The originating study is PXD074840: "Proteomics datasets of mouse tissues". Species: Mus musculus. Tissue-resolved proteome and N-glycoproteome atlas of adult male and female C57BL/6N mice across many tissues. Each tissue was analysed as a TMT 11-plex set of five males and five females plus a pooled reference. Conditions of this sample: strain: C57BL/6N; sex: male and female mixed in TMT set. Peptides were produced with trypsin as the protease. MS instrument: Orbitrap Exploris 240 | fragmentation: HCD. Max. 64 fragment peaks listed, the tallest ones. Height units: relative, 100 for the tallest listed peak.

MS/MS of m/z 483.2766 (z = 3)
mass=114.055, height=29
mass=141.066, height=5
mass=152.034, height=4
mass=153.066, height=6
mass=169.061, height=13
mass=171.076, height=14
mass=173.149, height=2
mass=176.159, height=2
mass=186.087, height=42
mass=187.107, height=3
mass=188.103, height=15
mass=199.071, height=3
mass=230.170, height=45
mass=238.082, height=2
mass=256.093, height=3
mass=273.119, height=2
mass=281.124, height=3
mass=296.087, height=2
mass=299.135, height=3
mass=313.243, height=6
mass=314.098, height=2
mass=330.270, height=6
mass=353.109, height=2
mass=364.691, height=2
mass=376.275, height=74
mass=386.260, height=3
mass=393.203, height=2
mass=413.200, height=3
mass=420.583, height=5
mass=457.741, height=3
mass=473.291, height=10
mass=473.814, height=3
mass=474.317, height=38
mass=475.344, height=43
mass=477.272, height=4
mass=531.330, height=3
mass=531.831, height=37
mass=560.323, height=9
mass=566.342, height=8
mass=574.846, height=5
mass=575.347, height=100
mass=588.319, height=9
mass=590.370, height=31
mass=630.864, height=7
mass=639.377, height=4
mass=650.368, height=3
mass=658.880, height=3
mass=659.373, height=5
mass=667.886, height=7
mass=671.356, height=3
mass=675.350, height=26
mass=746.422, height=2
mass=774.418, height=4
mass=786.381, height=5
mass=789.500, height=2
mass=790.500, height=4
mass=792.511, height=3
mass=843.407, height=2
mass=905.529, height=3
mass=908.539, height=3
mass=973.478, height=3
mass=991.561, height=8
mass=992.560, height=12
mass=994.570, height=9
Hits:
#1 [Acetyl]-AGQSDK[TMT6plex]DVK[TMT6plex] (prob. 0.99)
Modifications: acetylation on the N-terminus, a TMT 6/10/11-plex tag on K6 and a TMT 6/10/11-plex tag on K9 | Chemical formula: C56[13C]8H108N14[15N]2O21 | Mass error: -0.3 ppm | Intensity explained: 77% | Cleavages seen: 8 of 8 | From protein: Cytochrome b5 (Cyb5a, P56395) | Residues: 2-10 | Taxon: Mus musculus | Neutral mass: 1446.808 Da
Fragment assignments: y6^2 (575.35); y1 (376.28); cleaved tag (230.17); y2 (475.34); internal GQ (186.09); y4^2 (474.32); y5^2 (531.83); y3 (590.37); b1 (114.06); internal SDK[TMT6plex]D (675.35); b2 (171.08); internal DK[TMT6plex] (473.29); internal SDK[TMT6plex] (560.32); internal DK[TMT6plex]D (588.32); y6-H2O^2 (566.34); y8^2 (667.89); y7-NH3^2 (630.86); b2-H2O (153.07); y8-NH3^2 (659.37); y7^2 (639.38); parent-H2O^3 (477.27); b3 (299.14); b7 (973.48); y8-H2O^2 (658.88); b3-H2O (281.12); internal GQS (273.12)